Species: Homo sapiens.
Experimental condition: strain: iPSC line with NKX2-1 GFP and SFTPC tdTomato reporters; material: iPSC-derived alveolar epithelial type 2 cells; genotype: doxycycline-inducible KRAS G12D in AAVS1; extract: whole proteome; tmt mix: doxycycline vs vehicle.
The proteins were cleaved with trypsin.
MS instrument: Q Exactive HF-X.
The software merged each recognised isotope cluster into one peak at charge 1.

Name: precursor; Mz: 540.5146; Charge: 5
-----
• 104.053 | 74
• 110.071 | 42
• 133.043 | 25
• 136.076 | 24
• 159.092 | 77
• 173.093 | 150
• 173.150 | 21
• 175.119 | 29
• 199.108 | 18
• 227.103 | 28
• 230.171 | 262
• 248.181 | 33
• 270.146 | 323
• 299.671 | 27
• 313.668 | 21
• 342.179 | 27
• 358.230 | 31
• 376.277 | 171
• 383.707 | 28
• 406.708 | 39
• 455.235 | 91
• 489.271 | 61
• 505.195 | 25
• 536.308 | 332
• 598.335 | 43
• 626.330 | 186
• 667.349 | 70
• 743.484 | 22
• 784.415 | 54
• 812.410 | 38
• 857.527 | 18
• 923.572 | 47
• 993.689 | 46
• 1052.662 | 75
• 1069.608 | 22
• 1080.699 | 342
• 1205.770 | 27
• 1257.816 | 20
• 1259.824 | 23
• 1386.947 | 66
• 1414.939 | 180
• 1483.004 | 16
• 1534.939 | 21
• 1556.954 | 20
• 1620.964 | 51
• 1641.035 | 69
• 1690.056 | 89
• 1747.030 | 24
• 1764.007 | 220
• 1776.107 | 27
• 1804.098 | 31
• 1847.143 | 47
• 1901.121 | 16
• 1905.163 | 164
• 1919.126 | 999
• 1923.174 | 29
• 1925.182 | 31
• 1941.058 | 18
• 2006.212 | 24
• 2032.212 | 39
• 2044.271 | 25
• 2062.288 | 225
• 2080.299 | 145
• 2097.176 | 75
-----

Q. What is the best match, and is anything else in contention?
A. GGDK[TMT6plex]K[TMT6plex]LK[TMT6plex]PEYDIMC[Carbamidomethyl]K[TMT6plex], 99%

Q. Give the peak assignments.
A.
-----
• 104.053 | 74 immonium M
• 110.071 | 42 ?
• 133.043 | 25 immonium C(cam)
• 136.076 | 24 immonium Y
• 159.092 | 77 ?
• 173.093 | 150 ?
• 173.150 | 21 ?
• 175.119 | 29 ?
• 199.108 | 18 ?
• 227.103 | 28 ?
• 230.171 | 262 whole tag
• 248.181 | 33 ?
• 270.146 | 323 ?
• 299.671 | 27 ?
• 313.668 | 21 ?
• 342.179 | 27 ?
• 358.230 | 31 ?
• 376.277 | 171 y1
• 383.707 | 28 ?
• 406.708 | 39 ?
• 455.235 | 91 ?
• 489.271 | 61 ?
• 505.195 | 25 int PEYD
• 536.308 | 332 y2
• 598.335 | 43 ?
• 626.330 | 186 ?
• 667.349 | 70 y3
• 743.484 | 22 ?
• 784.415 | 54 ?
• 812.410 | 38 ?
• 857.527 | 18 ?
• 923.572 | 47 ?
• 993.689 | 46 ?
• 1052.662 | 75 ?
• 1069.608 | 22 ?
• 1080.699 | 342 ?
• 1205.770 | 27 ?
• 1257.816 | 20 ?
• 1259.824 | 23 ?
• 1386.947 | 66 a7
• 1414.939 | 180 b7
• 1483.004 | 16 ?
• 1534.939 | 21 ?
• 1556.954 | 20 ?
• 1620.964 | 51 ?
• 1641.035 | 69 b9
• 1690.056 | 89 ?
• 1747.030 | 24 ?
• 1764.007 | 220 ?
• 1776.107 | 27 a10
• 1804.098 | 31 b10
• 1847.143 | 47 ?
• 1901.121 | 16 b11-H2O
• 1905.163 | 164 ?
• 1919.126 | 999 b11
• 1923.174 | 29 ?
• 1925.182 | 31 ?
• 1941.058 | 18 ?
• 2006.212 | 24 ?
• 2032.212 | 39 b12
• 2044.271 | 25 ?
• 2062.288 | 225 ?
• 2080.299 | 145 ?
• 2097.176 | 75 ?
-----

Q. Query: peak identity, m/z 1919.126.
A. m/z 1919.126 is due to b11, that is, the first 11 residues (GGDKKLKPEYD), charge 1+.

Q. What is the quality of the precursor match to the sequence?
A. By calculation the m/z is 540.5147, which means an error of -0.1 ppm.

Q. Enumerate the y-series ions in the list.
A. y1, y2 and y3.

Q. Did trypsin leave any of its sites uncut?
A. The enzyme failed to cut after K4 and K5, giving a count of 2.